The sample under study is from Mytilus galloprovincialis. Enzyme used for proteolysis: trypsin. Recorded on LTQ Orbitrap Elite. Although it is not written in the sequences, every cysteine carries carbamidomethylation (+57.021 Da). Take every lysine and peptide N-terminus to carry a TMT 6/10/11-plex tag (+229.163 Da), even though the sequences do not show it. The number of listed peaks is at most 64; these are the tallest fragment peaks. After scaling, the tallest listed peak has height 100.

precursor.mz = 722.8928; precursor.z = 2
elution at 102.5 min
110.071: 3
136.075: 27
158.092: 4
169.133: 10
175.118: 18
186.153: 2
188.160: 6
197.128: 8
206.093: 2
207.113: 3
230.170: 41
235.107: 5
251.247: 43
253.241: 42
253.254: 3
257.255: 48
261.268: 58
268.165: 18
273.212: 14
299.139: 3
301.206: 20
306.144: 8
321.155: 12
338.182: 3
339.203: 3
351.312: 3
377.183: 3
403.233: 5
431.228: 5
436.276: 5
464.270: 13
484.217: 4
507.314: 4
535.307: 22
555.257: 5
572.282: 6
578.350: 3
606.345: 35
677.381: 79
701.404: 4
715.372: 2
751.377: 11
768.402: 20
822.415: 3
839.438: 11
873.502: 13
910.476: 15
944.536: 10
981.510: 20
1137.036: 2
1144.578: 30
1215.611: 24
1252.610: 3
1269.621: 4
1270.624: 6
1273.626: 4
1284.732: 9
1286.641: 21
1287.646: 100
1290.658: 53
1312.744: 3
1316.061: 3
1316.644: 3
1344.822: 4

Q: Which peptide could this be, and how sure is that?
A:
- AYAAAPVAYYR - near certain

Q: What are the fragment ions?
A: 136.08: immonium Y; 158.09: y1-NH3; 169.13: internal PV-CO; 175.12: y1; 197.13: internal PV; 207.11: internal YA-CO; 230.17: cleaved tag; 235.11: internal YA; 268.17: internal APV; 273.21: a1; 301.21: b1; 306.14: internal YAA; 321.16: y2-NH3; 338.18: y2; 339.20: internal AAPV; 377.18: internal YAAA; 431.23: internal PVAY; 436.28: a2; 464.27: b2; 484.22: y3-NH3; 507.31: a3; 535.31: b3; 555.26: y4-NH3; 572.28: y4; 578.35: a4; 606.35: b4; 677.38: b5; 751.38: y6-NH3; 768.40: y6; 822.42: y7-NH3; 839.44: y7; 873.50: b7; 910.48: y8; 944.54: b8; 981.51: y9; 1144.58: y10

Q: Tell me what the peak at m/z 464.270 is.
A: That's b2 at m/z 464.270, in other words the first 2 residues (AY), charge 1+.

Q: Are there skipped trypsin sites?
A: None present.

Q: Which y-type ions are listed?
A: y1, y2, y4, y6, y7, y8, y9 and y10.

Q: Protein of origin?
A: Collagen, type IV, alpha (MGAL_10B056450, A0A8B6EZ83), residues 70 to 80.